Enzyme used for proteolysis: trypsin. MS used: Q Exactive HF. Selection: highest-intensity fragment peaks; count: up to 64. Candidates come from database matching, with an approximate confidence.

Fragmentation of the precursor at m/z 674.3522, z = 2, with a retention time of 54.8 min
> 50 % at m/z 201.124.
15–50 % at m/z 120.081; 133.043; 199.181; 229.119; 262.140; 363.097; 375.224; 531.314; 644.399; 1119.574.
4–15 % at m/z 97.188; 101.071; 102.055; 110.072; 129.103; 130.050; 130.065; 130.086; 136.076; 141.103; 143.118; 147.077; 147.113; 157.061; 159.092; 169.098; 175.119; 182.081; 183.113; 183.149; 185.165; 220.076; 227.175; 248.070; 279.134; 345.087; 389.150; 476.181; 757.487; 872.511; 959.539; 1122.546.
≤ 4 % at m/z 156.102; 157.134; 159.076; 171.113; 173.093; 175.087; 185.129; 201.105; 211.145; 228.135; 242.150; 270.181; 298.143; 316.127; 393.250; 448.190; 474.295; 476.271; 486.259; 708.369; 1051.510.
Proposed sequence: DIC[+57.0215]SDILGVLDK (high, 99%)
Monoisotopic mass: 1346.6752 Da
Mass error: +10.9 ppm
Intensity explained: 66%
Cleavages seen: 10 of 11
Ions assigned:
y1-18 129.103
y1-17 130.086
C(cam) immonium 133.043
LG-28 internal 143.118
y1 147.113
LG internal 171.113
IL-28 internal 199.181
a2 201.124
C[+57.0215]S-28 internal 220.076
IL internal 227.175
b2 229.119
C[+57.0215]S internal 248.070
y2 262.140
LGV internal 270.181
C[+57.0215]SD-18 internal 345.087
C[+57.0215]SD internal 363.097
y3 375.224
b3 389.150
a4 448.190
y4 474.295
b4 476.181
y5 531.314
y6 644.399
y7 757.487
y8 872.511
y9 959.539
y10 1119.574